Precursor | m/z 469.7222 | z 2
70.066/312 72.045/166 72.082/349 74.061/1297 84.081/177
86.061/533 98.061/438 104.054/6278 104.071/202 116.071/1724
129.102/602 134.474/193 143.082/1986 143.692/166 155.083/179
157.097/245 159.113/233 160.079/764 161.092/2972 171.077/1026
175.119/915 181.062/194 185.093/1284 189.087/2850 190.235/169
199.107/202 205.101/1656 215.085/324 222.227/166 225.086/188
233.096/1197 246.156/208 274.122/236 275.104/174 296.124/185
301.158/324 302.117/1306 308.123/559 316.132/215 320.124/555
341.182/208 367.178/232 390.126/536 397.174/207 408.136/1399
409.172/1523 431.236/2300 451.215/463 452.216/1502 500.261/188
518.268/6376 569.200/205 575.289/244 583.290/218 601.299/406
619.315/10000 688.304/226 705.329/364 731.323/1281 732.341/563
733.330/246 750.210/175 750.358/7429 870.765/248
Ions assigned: y1 +R = 175.119, y2 +A = 246.156, y4 +GQ = 431.236, y5 +S = 518.268, y6 +T = 619.315, y7 +M = 750.358, b2 +ST = 189.087, b3 +M = 320.124, y5-18 = 500.261, y6-18 = 601.299, y6-18^2+ = 301.158, y7-18 = 732.341, y7-17 = 733.330, b2-18 = 171.077, b3-18 = 302.117, a2 = 161.092, internal TM-28 = 205.101, internal TM-18 = 215.085, internal TM = 233.096, imm T = 74.061, imm M = 104.054
Best candidate: STMTSGQAR
Confidence: 0.99
Modifications: none; Share of listed intensity explained: 70%; Taxon: Homo sapiens; Order taken from the database: S1-T2, G6-Q7

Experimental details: organism=Homo sapiens. The sample: extract: MHC class I immunoprecipitated peptides. No digest: the peptides were measured without adding a protease. The experiment used orbitrap as its mass spectrometer.